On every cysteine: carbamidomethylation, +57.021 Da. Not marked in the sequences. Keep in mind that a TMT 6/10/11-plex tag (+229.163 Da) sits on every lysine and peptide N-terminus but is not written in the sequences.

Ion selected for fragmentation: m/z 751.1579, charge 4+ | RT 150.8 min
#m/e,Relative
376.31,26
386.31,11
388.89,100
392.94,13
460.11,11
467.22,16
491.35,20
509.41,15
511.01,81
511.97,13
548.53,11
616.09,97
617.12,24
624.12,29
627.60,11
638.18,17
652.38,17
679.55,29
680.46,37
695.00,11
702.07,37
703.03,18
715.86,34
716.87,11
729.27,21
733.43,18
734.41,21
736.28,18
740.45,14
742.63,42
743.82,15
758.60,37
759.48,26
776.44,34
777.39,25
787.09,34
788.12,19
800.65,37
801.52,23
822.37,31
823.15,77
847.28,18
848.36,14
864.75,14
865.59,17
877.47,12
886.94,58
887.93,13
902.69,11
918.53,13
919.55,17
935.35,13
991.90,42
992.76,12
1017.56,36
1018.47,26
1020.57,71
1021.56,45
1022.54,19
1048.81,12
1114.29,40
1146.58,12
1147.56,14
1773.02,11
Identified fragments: y1 +K 376.31; y2 +D 491.35; y5 +PGM 776.44; y5(2+) 388.89; y7 +PF 1020.57; y7(2+) 511.01; y9(2+) +PL 616.09; y11(2+) +AQ 715.86; y13(2+) +LG 800.65; y14(2+) +Q 864.75; b4 734.41; b6 +IA 918.53; b7 +V 1017.56; b7(2+) 509.41; b8 +E 1146.58; b10(2+) +QQ 702.07; b11(2+) +L 758.60; b12(2+) +G 787.09; b13(2+) +A 822.37; b14(2+) +Q 886.94; b15(2+) +P 935.35; b16(2+) +L 991.90; y15-18(2+) 919.55; b14-18(2+) 877.47; b7 13C 1018.47; y7 13C 1021.56
First choice: FDLEIAVEQQLGAQPLPFPGMDK
Assignment confidence: 99%
Modifications: only the fixed ones; Formula: C132[13C]8H219N29[15N]2O39S; Calculated mass: 3000.6036 Da; Precursor error: -0.4 ppm; Backbone bonds with an ion: 15 of 22; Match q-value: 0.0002; Observed mass: 3000.602 Da; Order not fixed by the main ion series: F1-E4, I5-A6, P17-F18, P19-M21

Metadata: The sample derives from Homo sapiens. Cleavage enzyme: trypsin. Tandem mass spectra were obtained on Orbitrap Fusion Lumos by means of CID fragmentation. Fragment tolerance: 0.5 m/z.